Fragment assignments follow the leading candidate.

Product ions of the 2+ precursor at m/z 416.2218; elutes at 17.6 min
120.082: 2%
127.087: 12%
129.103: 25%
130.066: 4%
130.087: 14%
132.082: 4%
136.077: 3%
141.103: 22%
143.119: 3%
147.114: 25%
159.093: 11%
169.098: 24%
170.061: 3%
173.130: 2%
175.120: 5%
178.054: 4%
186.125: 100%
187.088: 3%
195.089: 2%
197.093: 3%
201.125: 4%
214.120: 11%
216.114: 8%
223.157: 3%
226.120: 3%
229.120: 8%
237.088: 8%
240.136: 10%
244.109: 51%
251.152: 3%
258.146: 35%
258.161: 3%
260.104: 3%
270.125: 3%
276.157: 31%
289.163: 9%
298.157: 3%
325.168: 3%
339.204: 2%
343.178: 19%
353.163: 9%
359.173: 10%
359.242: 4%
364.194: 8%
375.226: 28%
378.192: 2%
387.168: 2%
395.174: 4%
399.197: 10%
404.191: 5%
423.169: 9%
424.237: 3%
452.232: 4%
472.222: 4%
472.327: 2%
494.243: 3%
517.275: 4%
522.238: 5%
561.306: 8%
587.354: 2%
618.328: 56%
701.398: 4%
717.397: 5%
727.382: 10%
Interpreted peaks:
129.10,y1-H2O
130.09,y1-NH3
147.11,y1
159.09,imm. W
186.13,a2
197.09,b2-NH3
201.13,VE-CO internal
214.12,b2
216.11,GW-CO internal
229.12,VE internal
244.11,GW internal
258.15,y2-H2O
276.16,y2
343.18,VGW internal
375.23,y3
472.22,GWVE internal
561.31,y4
618.33,y5
717.40,y6
Best candidate: NVGWVEK, probability 99%
Modified residues: none | Monoisotopic mass: 830.4287 Da | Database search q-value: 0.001 | Organism: Kuenenia stuttgartiensis | Observed mass: 830.429 Da | Specificity: one end was not made by the enzyme | Order not shown by the fragments: none

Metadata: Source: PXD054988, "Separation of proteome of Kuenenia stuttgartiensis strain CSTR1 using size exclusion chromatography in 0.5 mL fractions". The sample was sourced from Candidatus Kuenenia stuttgartensis. Experimental condition: run type: fraction series; strain: CSTR1; material: cell extract; extract: size exclusion fraction F4 (0.5 mL); fraction: F4. The protease here was trypsin. Note that the data were acquired on Orbitrap Fusion with HCD fragmentation.